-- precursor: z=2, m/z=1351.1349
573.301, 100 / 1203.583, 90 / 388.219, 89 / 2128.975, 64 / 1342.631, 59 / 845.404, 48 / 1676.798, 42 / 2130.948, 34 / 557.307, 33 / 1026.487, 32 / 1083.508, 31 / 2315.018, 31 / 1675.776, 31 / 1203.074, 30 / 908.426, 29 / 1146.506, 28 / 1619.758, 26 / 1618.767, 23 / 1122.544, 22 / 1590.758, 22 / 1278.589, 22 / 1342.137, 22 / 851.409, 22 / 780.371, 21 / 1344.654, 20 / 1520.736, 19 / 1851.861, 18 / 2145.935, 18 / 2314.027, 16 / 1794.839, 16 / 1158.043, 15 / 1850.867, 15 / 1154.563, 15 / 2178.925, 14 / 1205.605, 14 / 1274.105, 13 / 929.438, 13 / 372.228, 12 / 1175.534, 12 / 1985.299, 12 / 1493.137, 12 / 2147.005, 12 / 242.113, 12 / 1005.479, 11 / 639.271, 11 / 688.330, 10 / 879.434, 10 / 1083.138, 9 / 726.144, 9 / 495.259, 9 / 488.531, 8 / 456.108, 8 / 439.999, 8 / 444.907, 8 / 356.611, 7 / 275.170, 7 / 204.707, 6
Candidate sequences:
1. GPPGERGEAGPP[+15.9949]GPAGFAGPP[+15.9949]GADGQP[+15.9949]GAK [0.40]
2. none of these [0.60]
Annotated peaks: y3 at 275.170; y4 at 388.219; y6 at 573.301; y7 at 688.330; y10 at 929.438; y11 at 1026.487; y12 at 1083.508; y13 at 1154.563; y21 at 1850.867; y28++ at 1274.105; b8 at 780.371; b9 at 851.409; b10 at 908.426; b11 at 1005.479; b13 at 1175.534; b18 at 1618.767; b19 at 1675.776; b24 at 2128.975; b26 at 2314.027; precursor-H2O++ at 1342.137; precursor-NH3++ at 1342.631; internal QP[+15.9949] at 242.113; b18 13C at 1619.758; y21 13C at 1851.861; b26 13C at 2315.018

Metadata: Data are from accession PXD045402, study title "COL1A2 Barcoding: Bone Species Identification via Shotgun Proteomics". Protein cleavage by trypsin. Data were collected with HCD fragmentation on Q Exactive.